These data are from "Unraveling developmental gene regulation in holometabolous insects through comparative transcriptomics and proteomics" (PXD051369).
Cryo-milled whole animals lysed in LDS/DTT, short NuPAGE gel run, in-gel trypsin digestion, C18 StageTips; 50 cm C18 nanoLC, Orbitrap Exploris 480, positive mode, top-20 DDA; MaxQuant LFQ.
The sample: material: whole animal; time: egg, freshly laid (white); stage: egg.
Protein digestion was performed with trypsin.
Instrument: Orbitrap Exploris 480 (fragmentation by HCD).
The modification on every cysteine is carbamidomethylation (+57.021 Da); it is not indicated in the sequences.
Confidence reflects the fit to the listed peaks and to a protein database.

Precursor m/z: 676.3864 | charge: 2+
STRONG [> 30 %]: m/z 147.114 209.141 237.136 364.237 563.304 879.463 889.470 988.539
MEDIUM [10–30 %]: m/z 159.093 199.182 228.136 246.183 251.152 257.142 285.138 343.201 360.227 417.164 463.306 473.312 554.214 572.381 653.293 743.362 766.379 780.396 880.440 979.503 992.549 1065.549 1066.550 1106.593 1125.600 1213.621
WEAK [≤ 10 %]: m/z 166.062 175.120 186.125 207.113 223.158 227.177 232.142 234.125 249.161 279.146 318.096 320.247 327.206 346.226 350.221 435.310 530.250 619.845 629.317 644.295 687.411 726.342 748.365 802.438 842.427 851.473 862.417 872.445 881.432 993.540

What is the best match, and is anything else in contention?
{"ILHVSDDVLNVK": "high"}

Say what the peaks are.
m/z 147.114: y1
m/z 246.183: y2
m/z 360.227: y3
m/z 473.312: y4
m/z 572.381: y5
m/z 687.411: y6
m/z 802.438: y7
m/z 889.470: y8
m/z 988.539: y9
m/z 1125.600: y10
m/z 563.304: y10++
m/z 619.845: y11++
m/z 227.177: b2
m/z 364.237: b3
m/z 463.306: b4
m/z 780.396: b7
m/z 879.463: b8
m/z 992.549: b9
m/z 1106.593: b10
m/z 343.201: y3-NH3
m/z 872.445: y8-NH3
m/z 346.226: b3-H2O
m/z 199.182: a2
m/z 435.310: a4
m/z 851.473: a8
m/z 209.141: int(HV-CO)
m/z 223.158: int(LH-CO)
m/z 228.136: int(LN)
m/z 237.136: int(HV)
m/z 251.152: int(LH)
m/z 318.096: int(SDD)
m/z 327.206: int(VLN)
m/z 350.221: int(LHV)
m/z 417.164: int(VSDD)

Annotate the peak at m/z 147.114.
mz=147.114; ion=y1; description=the last residue (K), charge 1+